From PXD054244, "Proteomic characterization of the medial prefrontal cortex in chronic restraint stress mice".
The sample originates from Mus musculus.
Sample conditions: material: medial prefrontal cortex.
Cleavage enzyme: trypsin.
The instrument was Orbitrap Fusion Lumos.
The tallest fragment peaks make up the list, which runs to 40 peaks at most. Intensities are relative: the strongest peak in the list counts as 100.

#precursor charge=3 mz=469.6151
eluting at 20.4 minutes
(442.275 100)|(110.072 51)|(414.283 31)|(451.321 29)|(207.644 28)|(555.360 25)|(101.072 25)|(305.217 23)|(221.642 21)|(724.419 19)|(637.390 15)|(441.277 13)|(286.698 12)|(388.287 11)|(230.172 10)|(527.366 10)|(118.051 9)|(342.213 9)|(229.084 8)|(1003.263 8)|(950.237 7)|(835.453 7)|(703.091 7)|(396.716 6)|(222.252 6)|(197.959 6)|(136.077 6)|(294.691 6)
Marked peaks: 451.321 [y(1) +K(+304.21)], 637.390 [y(3) +GE], 724.419 [y(4) +S], 442.275 [b(1) +(+304.21)-H], 221.642 [b(1)++], 555.360 [b(2) +L], 342.213 [b(3)++ +Q], 835.453 [y(5)-NH3], 414.283 [a(1)], 527.366 [a(2)], 101.072 [imm(Q)], 110.072 [imm(H)], 305.217 [tag ion]
Matches:
  (+304.21)-HLQSGEK(+304.21) (confidence 95%)
Molecular formula: C49[13C]14H105N13[15N]4O18 | Calculated mass: 1405.8175 Da | Backbone bonds with an ion: 5 of 6 | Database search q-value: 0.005 | Protein: Cell cycle and apoptosis regulator protein 2 (Ccar2, Q8VDP4) | Residues the ladder does not order: G5-E6